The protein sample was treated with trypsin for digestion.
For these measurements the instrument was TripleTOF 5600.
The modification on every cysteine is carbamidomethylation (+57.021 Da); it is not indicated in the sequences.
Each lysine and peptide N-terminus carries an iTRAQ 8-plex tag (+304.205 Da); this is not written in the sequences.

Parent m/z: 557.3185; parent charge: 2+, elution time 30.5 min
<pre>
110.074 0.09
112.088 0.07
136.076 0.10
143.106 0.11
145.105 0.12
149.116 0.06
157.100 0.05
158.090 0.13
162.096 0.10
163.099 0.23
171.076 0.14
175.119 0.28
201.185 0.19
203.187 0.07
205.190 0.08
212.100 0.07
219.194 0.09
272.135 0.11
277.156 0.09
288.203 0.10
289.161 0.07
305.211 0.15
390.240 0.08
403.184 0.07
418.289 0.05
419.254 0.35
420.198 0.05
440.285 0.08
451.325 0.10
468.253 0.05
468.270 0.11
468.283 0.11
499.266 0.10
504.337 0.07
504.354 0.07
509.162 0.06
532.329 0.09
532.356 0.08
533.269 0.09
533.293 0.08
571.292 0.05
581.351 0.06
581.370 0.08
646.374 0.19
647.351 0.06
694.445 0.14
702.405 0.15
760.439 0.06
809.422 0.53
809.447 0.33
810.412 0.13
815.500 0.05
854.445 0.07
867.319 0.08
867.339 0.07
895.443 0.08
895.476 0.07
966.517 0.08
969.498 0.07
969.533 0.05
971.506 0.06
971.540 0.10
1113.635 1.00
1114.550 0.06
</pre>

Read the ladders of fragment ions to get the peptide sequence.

Since the precursor at m/z 557.3185 has charge 2+, its neutral mass is 1112.622 Da.

The y series is read from the C-terminus and starts from water plus a proton (19.018):
y1 175.119: +156.101 = R
y ion 289.161: +114.042 = a gap consistent with N, or G + G
y ion 420.198: +131.037 = M
y ion 533.293: +113.095 = L/I
y ion 646.374: +113.081 = L/I
From: last y ion; to: whole peptide (MH+); difference: 467.26 = Y with the terminal +304.21

b ladder, read from the N-terminal end, beginning with a proton (1.007):
b1 468.270: +467.263 = Y with the terminal +304.21
b2 581.351: +113.081 = L/I
b3 694.445: +113.094 = L/I

Reading, N- to C-terminus: YLLM<gap 114.042>R (unresolved stretches are given as masses). L stands for leucine or isoleucine, which have the same mass.

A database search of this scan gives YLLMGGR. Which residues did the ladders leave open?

- GG: calculated 114.043, observed 114.042
Peptide mass: 1112.632 Da (calculated).

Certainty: confident
Peak annotations:
1113.635 → precursor
175.119 → y1
646.374 → y6
305.211 → whole tag
694.445 → b3
158.090 → y1-17
272.135 → y3-17
468.270 → b1
136.076 → imm. Y
440.285 → a1
533.293 → y5
289.161 → y3
112.088 → imm. R-17
581.351 → b2
420.198 → y4